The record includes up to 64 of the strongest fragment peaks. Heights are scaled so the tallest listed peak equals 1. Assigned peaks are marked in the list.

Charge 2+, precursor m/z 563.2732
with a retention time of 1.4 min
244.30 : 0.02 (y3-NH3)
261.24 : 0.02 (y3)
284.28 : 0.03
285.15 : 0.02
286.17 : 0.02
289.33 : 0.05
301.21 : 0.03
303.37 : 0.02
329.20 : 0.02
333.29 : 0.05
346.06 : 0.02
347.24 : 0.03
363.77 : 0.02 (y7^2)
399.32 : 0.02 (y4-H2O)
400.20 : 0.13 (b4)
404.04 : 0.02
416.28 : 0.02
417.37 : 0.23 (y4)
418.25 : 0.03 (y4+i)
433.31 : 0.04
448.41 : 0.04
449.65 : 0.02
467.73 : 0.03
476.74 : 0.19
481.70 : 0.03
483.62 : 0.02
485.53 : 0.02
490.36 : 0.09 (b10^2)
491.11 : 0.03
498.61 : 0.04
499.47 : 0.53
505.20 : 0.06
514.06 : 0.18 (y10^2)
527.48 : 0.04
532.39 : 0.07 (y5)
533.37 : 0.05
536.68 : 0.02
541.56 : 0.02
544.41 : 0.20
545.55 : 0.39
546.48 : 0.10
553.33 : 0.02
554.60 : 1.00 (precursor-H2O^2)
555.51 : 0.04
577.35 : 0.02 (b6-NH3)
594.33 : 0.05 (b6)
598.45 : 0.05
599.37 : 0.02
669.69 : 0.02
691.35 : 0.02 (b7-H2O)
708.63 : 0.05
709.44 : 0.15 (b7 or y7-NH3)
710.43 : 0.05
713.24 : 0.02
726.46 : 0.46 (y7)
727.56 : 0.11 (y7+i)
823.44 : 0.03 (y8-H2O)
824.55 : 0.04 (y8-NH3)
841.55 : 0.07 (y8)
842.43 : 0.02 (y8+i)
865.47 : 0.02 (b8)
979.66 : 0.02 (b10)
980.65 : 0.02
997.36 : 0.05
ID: VGQDGHDRGGK
Estimated confidence: 99%
Calculated mass: 1124.5323 Da
Precursor mass error: -0.4 ppm
Explained intensity: 52%
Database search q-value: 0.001
Measured neutral mass: 1124.532 Da
Order not fixed by the main ion series: G2-Q3, G5-H6

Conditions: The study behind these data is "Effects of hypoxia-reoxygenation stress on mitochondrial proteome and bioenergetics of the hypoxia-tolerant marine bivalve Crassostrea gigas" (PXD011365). This one is from Magallana gigas. Sample conditions: material: gill mitochondria. Digestion enzyme: trypsin. Frag. method: CID. Low-resolution MS/MS; allow 0.5 m/z on fragment masses.